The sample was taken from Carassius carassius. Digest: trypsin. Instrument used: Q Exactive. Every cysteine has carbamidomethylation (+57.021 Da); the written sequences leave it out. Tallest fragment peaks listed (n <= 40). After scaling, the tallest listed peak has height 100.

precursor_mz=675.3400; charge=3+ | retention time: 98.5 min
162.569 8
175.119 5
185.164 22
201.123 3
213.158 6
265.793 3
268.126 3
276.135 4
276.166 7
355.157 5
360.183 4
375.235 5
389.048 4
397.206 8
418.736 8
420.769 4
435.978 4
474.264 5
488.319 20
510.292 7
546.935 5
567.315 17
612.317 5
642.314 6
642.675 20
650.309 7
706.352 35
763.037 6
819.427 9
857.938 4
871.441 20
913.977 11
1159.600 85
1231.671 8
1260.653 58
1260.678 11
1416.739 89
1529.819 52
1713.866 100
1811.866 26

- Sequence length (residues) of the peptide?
  Residue count: 18.

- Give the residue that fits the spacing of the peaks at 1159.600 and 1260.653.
  Gap: 101.053 | Match: threonine (T) | Residue mass: 101.048

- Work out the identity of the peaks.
  175.119	y1
185.164	a2
201.123	int VT
213.158	b2
397.206	b4-98
474.264	y8(2+)
510.292	b5-98
567.315	b6-98
642.314	y17(3+)
642.675	p-98(3+)
706.352	y6
819.427	y7
913.977	y17-98(2+)
1159.600	y10
1260.653	y11
1416.739	y13
1529.819	y14
1713.866	y16-98

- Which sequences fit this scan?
  VLS[+79.9663]DLGVTPDKISNTTQR
How sure: secure, 99%
Other contenders: n/a